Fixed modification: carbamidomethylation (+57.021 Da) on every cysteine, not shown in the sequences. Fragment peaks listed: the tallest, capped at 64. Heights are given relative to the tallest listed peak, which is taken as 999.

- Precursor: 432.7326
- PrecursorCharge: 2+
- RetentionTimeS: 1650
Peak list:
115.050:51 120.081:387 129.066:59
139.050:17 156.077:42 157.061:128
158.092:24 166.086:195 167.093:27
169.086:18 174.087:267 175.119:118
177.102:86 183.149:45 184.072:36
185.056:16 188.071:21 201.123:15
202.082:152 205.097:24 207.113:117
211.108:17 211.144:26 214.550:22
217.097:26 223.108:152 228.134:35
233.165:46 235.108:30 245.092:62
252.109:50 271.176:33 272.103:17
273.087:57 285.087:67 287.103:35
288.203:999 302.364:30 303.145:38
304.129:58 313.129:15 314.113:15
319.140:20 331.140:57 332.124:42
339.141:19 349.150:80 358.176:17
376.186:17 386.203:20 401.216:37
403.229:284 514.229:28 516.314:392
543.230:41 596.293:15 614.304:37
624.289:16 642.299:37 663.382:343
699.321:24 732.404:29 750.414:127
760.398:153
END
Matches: {"NSFIDLR": 0.99}
PTMs: none | Molecular formula: C38H61N11O12 | Calculated mass: 863.4501 Da | Intensity explained: 65% | Bonds covered: 6 of 6 | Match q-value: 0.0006 | Observed mass: 863.451 Da | Order taken from the database: none
Ion assignments:
* 120.08 = imm. F
* 158.09 = y1-NH3
* 174.09 = a2
* 175.12 = y1
* 184.07 = b2-H2O
* 185.06 = b2-NH3
* 202.08 = b2
* 207.11 = internal SF-CO
* 217.10 = internal SF-H2O
* 235.11 = internal SF
* 271.18 = y2-NH3
* 288.20 = y2
* 331.14 = b3-H2O
* 332.12 = b3-NH3
* 349.15 = b3
* 376.19 = internal FID
* 386.20 = y3-NH3
* 403.23 = y3
* 516.31 = y4
* 663.38 = y5
* 732.40 = y6-H2O
* 750.41 = y6

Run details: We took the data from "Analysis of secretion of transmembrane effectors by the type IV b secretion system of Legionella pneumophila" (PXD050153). Sample species: Legionella pneumophila. Proteins were subjected to digestion with trypsin. Instrument: Q Exactive, HCD.